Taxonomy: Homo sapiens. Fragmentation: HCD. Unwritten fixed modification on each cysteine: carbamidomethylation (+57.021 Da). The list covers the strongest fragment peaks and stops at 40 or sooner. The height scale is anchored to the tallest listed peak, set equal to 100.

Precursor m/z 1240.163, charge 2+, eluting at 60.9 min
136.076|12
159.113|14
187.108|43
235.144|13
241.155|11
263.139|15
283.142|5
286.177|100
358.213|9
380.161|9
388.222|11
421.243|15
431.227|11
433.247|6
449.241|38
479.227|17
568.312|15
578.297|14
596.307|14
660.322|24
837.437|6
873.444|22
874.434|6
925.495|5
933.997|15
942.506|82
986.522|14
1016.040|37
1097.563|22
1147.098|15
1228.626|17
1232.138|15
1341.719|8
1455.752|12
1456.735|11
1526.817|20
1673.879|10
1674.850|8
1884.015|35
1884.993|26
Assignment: SVVYFPLFANLNQLGRPASEEK, 0.90
Calculated mass: 2478.2907 Da | Share of listed intensity explained: 83% | Source protein: Mitochondrial glutamate carrier 1 (SLC25A22, Q9H936) | Organism: Homo sapiens | Measured neutral mass: 2478.311 Da
Peak annotations:
660.322 y6
873.444 y8
986.522 y9
1228.626 y11
1341.719 y12
1455.752 y13
1526.817 y14
1673.879 y15
837.437 y15^2+
1884.015 y17
942.506 y17^2+
1016.040 y18^2+
1097.563 y19^2+
1147.098 y20^2+
187.108 b2
286.177 b3
449.241 b4
596.307 b5
933.997 y17-17^2+
431.227 b4-18
578.297 b5-18
159.113 a2
421.243 a4
568.312 a5
235.144 internal-VY-28
263.139 internal-VY
358.213 internal-FPL
136.076 imm. Y